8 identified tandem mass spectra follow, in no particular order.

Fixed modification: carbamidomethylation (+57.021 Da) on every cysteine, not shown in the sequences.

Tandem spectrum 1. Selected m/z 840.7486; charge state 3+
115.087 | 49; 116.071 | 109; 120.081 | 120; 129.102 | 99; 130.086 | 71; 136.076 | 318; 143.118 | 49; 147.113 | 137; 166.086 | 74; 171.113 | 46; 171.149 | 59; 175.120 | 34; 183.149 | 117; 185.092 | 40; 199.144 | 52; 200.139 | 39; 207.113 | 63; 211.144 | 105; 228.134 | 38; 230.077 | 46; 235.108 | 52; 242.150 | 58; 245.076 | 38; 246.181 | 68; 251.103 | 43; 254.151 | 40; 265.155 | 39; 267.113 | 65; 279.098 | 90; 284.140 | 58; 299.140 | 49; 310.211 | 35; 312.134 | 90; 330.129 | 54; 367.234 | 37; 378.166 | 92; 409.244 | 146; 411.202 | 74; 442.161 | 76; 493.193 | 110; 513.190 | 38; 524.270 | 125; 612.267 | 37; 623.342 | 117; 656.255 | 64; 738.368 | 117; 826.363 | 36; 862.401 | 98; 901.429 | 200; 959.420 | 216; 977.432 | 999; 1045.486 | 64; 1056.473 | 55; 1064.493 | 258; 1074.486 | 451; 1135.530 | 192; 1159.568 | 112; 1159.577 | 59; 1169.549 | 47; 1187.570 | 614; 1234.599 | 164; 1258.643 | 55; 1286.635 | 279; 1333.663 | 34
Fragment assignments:
120.081: immonium F
129.102: y_1-H2O
130.086: y_1-NH3
136.076: immonium Y
143.118: internal VA-CO
147.113: y_1
171.113: internal VA
171.149: internal VV-CO
183.149: internal PL-CO
199.144: internal VV
200.139: internal NI-CO
207.113: internal AY-CO
211.144: internal PL
228.134: internal NI
230.077: b_2
235.108: internal AY
246.181: y_2
251.103: internal YD-CO
279.098: internal YD
310.211: internal PLV
330.129: internal DVD
378.166: internal YDV
409.244: y_3
442.161: internal YYD
493.193: internal YDVD
524.270: y_4
623.342: y_5
738.368: y_6
862.401: b_7
901.429: y_7
959.420: b_8-H2O
977.432: b_8
1056.473: b_9-H2O
1064.493: y_8
1074.486: b_9
1135.530: y_9
1159.577: a_10
1169.549: b_10-H2O
1187.570: b_10
1234.599: y_10
1258.643: a_11
1286.635: b_11
1333.663: y_11
Top candidate: DNIRDFTDPLVVAYYDVDYVK (prob. 0.99)
Matched intensity: 84%
Bond coverage: 15 of 20
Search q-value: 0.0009

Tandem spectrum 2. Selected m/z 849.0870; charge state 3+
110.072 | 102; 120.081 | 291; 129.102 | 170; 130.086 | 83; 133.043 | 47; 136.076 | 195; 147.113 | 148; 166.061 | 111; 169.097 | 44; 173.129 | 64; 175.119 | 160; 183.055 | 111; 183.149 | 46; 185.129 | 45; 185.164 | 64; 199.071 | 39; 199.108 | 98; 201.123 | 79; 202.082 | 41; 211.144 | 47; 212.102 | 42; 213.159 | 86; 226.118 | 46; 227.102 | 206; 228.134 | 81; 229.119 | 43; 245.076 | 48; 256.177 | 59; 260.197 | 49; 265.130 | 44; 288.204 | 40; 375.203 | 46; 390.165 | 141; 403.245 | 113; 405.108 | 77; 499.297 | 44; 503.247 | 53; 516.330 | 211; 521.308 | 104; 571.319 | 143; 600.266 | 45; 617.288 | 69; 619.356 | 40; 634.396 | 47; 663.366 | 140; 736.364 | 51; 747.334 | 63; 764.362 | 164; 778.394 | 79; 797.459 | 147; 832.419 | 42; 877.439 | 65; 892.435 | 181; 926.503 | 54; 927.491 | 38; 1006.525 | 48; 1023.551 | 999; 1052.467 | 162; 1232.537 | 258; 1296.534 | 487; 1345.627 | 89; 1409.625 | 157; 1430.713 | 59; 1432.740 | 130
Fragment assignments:
120.081: b_2-NH3^2
129.102: y_1-H2O
130.086: y_1-NH3
133.043: immonium C(cam)
136.076: immonium Y
147.113: y_1
183.149: internal IP-CO
199.108: internal PE-CO
201.123: internal DL-CO
211.144: internal IP
227.102: internal PE
228.134: internal LN
229.119: internal DL
245.076: internal ED
256.177: b_2
260.197: y_2
375.203: internal LNF
390.165: internal PEY
403.245: b_3
405.108: internal CED
503.247: internal IPEY
516.330: b_4
521.308: y_4
634.396: y_5
663.366: b_5
764.362: internal PEYLNF
778.394: b_6
797.459: y_6
892.435: b_7
926.503: y_7
1006.525: y_8-NH3
1023.551: y_8
1052.467: b_8
1232.537: b_10-CH4SO
1296.534: b_10
1345.627: b_11-CH4SO
1409.625: b_11
Top candidate: RVFIM[Oxidation]DNCEDLIPEYLNFIK (prob. 0.99)
Matched intensity: 75%
Bond coverage: 16 of 19
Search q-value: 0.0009

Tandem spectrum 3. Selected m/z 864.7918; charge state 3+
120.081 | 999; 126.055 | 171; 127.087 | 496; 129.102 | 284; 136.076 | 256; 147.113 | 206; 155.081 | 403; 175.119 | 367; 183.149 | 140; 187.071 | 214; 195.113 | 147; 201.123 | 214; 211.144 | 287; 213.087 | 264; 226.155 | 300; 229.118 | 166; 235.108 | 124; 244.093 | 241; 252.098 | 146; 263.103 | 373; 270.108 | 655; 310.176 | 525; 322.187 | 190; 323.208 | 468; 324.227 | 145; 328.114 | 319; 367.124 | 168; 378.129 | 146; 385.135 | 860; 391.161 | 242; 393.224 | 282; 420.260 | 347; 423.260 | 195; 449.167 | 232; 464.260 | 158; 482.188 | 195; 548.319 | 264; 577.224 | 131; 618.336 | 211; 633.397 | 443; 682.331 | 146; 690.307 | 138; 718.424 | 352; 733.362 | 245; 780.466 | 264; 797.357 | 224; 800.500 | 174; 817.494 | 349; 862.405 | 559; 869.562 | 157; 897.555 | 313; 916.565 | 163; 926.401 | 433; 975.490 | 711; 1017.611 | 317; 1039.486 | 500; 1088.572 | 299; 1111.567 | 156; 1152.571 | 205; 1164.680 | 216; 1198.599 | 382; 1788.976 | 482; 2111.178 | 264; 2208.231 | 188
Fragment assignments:
120.081: immonium F
127.087: a_2
129.102: y_1-H2O
136.076: immonium Y
147.113: y_1
155.081: b_2
252.098: b_3-H2O
270.108: b_3
310.176: y_2
323.208: internal PPK
324.227: internal PLI
328.114: internal PDD
367.124: b_4-H2O
378.129: internal DDF
385.135: b_4
420.260: internal PPPK
423.260: y_3
482.188: b_5
633.397: y_5
780.466: y_6
1198.599: y_10
1788.976: y_16
2111.178: y_19
2208.231: y_20
Top candidate: GPDDPPPKPPLGLLSTDDFPLIYK (prob. 0.99)
Matched intensity: 46%
Bond coverage: 11 of 23
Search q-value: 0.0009

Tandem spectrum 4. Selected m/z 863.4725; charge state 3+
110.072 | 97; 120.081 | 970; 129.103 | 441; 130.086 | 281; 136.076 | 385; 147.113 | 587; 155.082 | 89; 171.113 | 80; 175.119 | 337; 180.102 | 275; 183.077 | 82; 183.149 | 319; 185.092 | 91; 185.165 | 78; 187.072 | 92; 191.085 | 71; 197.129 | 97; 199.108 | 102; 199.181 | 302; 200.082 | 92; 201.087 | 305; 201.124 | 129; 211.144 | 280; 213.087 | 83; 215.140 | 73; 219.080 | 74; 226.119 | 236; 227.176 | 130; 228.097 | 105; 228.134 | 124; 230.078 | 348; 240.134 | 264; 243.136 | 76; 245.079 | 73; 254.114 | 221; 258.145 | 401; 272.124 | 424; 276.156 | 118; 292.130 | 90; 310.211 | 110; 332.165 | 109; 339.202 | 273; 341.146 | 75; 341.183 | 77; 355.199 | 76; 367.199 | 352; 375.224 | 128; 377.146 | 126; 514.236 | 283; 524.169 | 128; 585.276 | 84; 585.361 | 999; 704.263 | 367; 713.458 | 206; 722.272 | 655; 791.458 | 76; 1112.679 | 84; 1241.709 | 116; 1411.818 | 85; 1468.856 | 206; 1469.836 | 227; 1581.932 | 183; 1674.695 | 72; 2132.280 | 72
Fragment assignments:
120.081: immonium F
129.103: y_1-H2O
130.086: y_1-NH3
147.113: y_1
171.113: internal LG
183.077: b_2-H2O
183.149: internal PL-CO
191.085: internal M[Oxidation]A-CO
197.129: internal TL-H2O
199.181: internal IL-CO
201.087: b_2
201.124: internal SI
211.144: internal PL
215.140: internal TL
219.080: internal M[Oxidation]A
227.176: internal IL
228.134: internal LGG
243.136: internal LE
254.114: b_3-H2O
258.145: y_2-H2O
272.124: b_3
276.156: y_2
292.130: internal FGS
310.211: internal PLV
332.165: internal ALM[Oxidation]
367.199: b_4-H2O
375.224: y_3
514.236: b_5-H2O
585.276: b_6-H2O
585.361: y_5
713.458: y_6
791.458: y_15^2
1241.709: y_11
1411.818: y_13
1581.932: y_15
Top candidate: EAALM[Oxidation]AFGSILGGLEANTLKPLVEK (prob. 0.99)
Matched intensity: 62%
Bond coverage: 10 of 24
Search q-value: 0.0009

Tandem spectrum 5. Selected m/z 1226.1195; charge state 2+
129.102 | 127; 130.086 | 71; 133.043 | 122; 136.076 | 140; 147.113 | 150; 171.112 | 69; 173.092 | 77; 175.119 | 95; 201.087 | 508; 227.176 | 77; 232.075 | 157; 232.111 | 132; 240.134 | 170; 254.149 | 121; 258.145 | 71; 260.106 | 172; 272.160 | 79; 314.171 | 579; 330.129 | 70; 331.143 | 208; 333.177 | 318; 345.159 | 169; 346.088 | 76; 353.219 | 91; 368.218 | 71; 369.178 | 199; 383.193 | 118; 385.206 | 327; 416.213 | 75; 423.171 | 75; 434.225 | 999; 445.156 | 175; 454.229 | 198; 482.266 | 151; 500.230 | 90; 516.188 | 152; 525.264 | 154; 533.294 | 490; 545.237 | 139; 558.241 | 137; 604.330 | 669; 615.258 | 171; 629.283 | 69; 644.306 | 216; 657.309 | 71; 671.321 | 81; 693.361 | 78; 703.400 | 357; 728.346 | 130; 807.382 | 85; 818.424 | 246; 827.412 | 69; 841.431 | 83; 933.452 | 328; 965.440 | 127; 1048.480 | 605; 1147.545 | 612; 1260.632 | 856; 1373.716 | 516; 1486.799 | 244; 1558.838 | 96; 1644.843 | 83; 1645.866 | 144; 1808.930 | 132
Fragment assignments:
129.102: y_1-H2O
130.086: y_1-NH3
133.043: immonium C(cam)
136.076: immonium Y
147.113: y_1
171.112: internal VA
173.092: a_2
201.087: b_2
227.176: internal LI
232.075: internal AC
232.111: internal CV-CO
254.149: internal SAL-H2O
258.145: y_2-H2O
260.106: internal CV
272.160: internal SAL
314.171: b_3
330.129: internal VDD
331.143: internal ACV
333.177: y_3
345.159: internal LAC
346.088: internal DDD
385.206: b_4
416.213: y_4-H2O
423.171: internal CVY
434.225: y_4
445.156: internal VDDD
533.294: y_5
545.237: b_5
604.330: y_6
644.306: b_6
703.400: y_7
818.424: y_8
933.452: y_9
965.440: b_9
1048.480: y_10
1147.545: y_11
1260.632: y_12
1373.716: y_13
1486.799: y_14
Top candidate: AELACVYSALILVDDDVAVTGEK (prob. 0.99)
Matched intensity: 78%
Bond coverage: 18 of 22
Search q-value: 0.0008

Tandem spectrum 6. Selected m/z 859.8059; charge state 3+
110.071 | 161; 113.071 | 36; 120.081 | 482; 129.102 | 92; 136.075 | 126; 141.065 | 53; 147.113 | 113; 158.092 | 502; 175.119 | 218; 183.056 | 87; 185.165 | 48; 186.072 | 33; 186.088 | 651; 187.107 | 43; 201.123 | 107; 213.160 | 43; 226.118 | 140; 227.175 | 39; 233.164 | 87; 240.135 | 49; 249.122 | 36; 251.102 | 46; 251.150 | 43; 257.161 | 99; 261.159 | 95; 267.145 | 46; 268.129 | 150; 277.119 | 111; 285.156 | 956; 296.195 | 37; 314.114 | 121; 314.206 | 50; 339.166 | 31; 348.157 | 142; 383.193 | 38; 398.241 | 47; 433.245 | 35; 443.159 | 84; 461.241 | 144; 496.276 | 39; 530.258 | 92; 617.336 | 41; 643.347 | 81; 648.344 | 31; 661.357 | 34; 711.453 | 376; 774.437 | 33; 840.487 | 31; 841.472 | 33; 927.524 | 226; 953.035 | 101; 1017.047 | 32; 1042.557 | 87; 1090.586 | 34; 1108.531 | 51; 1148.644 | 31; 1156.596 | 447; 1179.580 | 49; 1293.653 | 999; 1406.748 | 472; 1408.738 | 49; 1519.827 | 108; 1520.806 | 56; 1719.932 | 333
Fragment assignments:
110.071: immonium H
120.081: immonium F
158.092: a_2
175.119: y_1
185.165: internal VL-CO
186.088: b_2
201.123: internal IS
213.160: internal VL
227.175: internal LI
233.164: internal LF-CO
249.122: internal FE-CO
251.150: internal IH
257.161: a_3
261.159: internal LF
267.145: b_3-H2O
268.129: b_3-NH3
277.119: internal FE
285.156: b_3
296.195: internal ISL-H2O
314.206: internal ISL
348.157: internal FEA
398.241: b_4
461.241: internal LFEA
711.453: y_6
840.487: y_7
927.524: y_8
1017.047: y_18^2
1042.557: y_9
1090.586: y_19^2
1156.596: y_10
1293.653: y_11
1406.748: y_12
1519.827: y_13
1719.932: y_15
Top candidate: NAVLFEAISLIIHNDSEPNLLVR (prob. 0.99)
Matched intensity: 80%
Bond coverage: 14 of 22
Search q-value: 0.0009

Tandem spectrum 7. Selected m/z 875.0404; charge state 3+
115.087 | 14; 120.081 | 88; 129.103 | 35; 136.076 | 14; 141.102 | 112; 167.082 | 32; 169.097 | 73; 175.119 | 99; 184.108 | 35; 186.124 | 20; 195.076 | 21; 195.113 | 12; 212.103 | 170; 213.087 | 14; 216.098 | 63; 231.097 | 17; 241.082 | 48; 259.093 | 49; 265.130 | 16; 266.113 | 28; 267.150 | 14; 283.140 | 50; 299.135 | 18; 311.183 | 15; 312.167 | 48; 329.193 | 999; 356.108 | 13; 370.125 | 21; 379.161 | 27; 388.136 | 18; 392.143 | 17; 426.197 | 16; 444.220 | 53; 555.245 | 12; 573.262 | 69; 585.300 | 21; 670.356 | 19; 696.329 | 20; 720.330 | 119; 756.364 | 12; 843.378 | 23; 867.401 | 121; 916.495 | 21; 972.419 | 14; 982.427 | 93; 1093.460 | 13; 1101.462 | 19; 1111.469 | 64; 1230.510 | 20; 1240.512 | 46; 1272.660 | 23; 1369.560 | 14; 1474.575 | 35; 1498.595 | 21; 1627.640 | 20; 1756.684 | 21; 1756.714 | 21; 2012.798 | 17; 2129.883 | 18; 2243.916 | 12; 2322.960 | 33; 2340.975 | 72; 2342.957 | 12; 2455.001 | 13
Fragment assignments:
120.081: immonium F
141.102: a_2
169.097: b_2
175.119: y_1
184.108: internal PN-CO
186.124: internal GK
212.103: internal PN
213.087: internal DP
231.097: internal EE-CO
241.082: internal EE-H2O
259.093: internal EE
265.130: b_3-H2O
266.113: b_3-NH3
283.140: b_3
299.135: internal PNS
311.183: y_3-H2O
312.167: y_3-NH3
329.193: y_3
370.125: internal EEE-H2O
388.136: internal EEE
392.143: internal EDF
444.220: y_4
573.262: y_5
585.300: internal PNSTGK
720.330: y_6
867.401: y_7
982.427: y_8
1093.460: y_9-H2O
1111.469: y_9
1240.512: y_10
1369.560: y_11
1498.595: y_12
1627.640: y_13
1756.684: y_14
1756.714: b_16
2129.883: y_18
2243.916: y_19
2322.960: y_20-H2O
2340.975: y_20
2455.001: y_21
Top candidate: APNPNSTGKEEEEEEDFFEDPGR (prob. 0.99)
Matched intensity: 85%
Bond coverage: 17 of 22
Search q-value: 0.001

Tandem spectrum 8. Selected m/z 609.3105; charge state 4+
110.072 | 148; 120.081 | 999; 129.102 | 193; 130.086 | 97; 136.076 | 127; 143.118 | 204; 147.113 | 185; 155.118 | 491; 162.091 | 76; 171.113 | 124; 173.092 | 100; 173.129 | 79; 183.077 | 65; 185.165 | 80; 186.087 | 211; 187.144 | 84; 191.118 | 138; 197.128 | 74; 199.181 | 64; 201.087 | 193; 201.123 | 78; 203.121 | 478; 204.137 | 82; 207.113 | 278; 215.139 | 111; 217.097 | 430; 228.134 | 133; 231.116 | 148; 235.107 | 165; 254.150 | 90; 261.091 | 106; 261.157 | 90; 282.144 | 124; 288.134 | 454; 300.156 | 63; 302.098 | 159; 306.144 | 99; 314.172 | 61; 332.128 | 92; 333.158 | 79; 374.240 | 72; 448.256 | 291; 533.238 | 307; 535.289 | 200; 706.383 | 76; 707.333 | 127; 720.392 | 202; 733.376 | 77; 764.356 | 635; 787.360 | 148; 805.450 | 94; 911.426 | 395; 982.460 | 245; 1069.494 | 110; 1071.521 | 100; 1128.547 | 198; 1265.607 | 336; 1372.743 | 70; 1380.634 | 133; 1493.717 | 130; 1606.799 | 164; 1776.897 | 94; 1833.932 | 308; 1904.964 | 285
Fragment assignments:
110.072: immonium H
129.102: y_1-H2O
130.086: y_1-NH3
147.113: y_1
186.087: internal AGG
203.121: a_2
228.134: internal VAG
231.116: b_2
282.144: internal EAV-H2O
300.156: internal EAV
332.128: internal MEA
533.238: y_4
1071.521: y_9
1128.547: y_10
1265.607: y_11
1380.634: y_12
1493.717: y_13
1606.799: y_14
1776.897: y_16
1833.932: y_17
1904.964: y_18
Top candidate: VMEAVAGGLLLDHGPGLRDPCEK (prob. 0.99)
Matched intensity: 33%
Bond coverage: 12 of 22
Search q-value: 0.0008

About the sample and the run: Organisms in this study: Spodoptera frugiperda and Trichoplusia ni. Protease: trypsin. Fragment peaks have been charge-reduced to 1+ wherever their charge could be determined.